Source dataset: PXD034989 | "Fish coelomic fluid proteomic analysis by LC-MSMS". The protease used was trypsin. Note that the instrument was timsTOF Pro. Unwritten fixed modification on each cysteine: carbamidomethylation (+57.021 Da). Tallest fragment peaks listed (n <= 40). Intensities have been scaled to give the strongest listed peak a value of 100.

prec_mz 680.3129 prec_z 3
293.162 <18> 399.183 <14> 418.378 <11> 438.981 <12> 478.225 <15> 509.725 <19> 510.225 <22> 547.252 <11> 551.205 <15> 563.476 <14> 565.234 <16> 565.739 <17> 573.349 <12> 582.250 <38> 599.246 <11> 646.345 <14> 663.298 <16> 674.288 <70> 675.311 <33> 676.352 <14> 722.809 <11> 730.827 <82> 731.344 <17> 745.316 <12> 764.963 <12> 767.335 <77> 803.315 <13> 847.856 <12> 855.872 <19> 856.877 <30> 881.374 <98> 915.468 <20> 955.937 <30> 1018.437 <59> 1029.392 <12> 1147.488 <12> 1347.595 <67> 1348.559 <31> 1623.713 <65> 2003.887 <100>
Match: QSISYINSQHNNAYEDR, 99%
Modified residues: none; Formula: C85H127N27O32; Calculated mass: 2037.9140 Da; Mass error: +1.4 ppm; Intensity explained: 52%; Bonds covered: 9 of 16; Measured neutral mass: 2037.917 Da; Order not shown by the fragments: S2-I3, N7-Q9, N12-A13, Y14-R17
Peak annotations: 881.374: y7, 730.827: y12++, 767.335: y6, 674.288: y11++, 1623.713: y13, 1018.437: y8, 582.250: y4, 955.937: y16++, 510.225: y8++ iso1, 509.725: y8++, 855.872: y14++, 565.234: y4-NH3, 399.183: b4-NH3